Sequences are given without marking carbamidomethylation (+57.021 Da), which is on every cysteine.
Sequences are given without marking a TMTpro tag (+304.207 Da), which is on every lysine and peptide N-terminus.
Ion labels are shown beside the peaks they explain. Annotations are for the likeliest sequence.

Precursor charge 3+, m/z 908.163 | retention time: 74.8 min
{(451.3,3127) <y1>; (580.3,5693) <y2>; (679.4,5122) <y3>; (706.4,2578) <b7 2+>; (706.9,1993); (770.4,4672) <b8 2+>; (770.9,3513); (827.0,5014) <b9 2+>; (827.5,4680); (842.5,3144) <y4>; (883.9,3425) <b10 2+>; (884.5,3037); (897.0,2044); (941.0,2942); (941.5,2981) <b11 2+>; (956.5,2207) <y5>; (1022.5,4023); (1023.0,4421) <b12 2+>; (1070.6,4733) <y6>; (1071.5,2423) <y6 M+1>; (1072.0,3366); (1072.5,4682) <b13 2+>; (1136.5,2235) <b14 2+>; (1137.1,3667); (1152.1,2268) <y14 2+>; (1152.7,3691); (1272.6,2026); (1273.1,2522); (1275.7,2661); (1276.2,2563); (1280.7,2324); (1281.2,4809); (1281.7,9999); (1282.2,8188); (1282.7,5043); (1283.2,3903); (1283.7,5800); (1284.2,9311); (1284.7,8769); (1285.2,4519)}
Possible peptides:
  DTEEAKEQINNYVEK, firm, 99%
PTMs: only the fixed ones | Elemental formula: C100[13C]21H195N23[15N]6O40 | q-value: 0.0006 | Order not fixed by the main ion series: T2-E7

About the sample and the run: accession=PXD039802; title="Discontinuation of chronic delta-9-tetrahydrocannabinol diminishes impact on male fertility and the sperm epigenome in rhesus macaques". The sample derives from Macaca mulatta. Sample details: run type: fraction series; material: seminal fluid; mixed conditions: pre-THC, moderate THC, heavy THC and post-discontinuation samples plus pooled reference. The digestion used trypsin. Instrument: Orbitrap Fusion. Expect fragment mass errors of up to 0.5 m/z.